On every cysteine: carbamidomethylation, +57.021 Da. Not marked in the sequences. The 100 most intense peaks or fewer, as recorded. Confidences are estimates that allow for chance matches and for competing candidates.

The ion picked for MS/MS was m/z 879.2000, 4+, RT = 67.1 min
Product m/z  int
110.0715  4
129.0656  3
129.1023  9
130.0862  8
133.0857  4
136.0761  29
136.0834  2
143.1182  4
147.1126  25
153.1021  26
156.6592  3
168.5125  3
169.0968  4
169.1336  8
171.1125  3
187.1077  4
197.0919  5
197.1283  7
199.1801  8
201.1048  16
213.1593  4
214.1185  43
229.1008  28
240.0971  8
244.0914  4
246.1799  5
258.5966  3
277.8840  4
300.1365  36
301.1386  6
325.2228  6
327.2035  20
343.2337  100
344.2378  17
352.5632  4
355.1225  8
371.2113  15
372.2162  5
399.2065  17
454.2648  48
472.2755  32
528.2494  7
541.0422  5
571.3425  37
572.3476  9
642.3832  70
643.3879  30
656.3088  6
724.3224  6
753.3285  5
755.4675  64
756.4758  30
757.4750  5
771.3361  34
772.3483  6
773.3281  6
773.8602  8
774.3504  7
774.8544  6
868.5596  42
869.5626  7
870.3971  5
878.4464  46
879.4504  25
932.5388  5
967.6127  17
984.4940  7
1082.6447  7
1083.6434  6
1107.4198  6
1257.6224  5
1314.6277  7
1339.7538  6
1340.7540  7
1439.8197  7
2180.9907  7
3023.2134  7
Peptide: [+42.0106]-NIIGEHIDYCGYSVLPMAVEQDVLIAVEPVK (fairly confident)
Explained intensity: 68%
Bond coverage: 11 of 30
Taxon: Homo sapiens
Observed mass: 3512.771 Da
Interpreted peaks: 343.23 [y3], 642.38 [y6], 755.47 [y7], 454.26 [y4-18], 868.56 [y8], 571.34 [y5], 300.14 [int(PMA)], 472.28 [y4], 643.39 [y6 M+1], 756.48 [y7 M+1], 136.08 [immonium Y], 229.10 [int(PM)], 147.11 [y1], 967.61 [y9], 399.21 [int(PMAV)], 344.24 [y3 M+1], 201.10 [int(PM-28)], 129.10 [y1-18], 572.35 [y5 M+1], 130.09 [y1-17], 169.13 [int(PV-28)], 1340.75 [y12 M+1], 1314.63 [b23-18^2], 869.56 [y8 M+1], 528.25 [int(PMAVE)], 197.13 [int(PV)], 1082.64 [y10], 1339.75 [y12], 656.31 [int(PMAVEQ)], 325.22 [y3-18], 1083.64 [y10 M+1], 301.14 [int(PMA) M+1], 757.48 [y7 M+2], 246.18 [y2], 143.12 [int(IG-28)], 187.11 [int(SV)], 110.07 [immonium H], 244.09 [int(QD)], 213.16 [int(VL)], 169.10 [int(SV-18)], 171.11 [int(IG)], 129.07 [a1]

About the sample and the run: Sample source (organism): Homo sapiens. Ion dissociation was performed by HCD.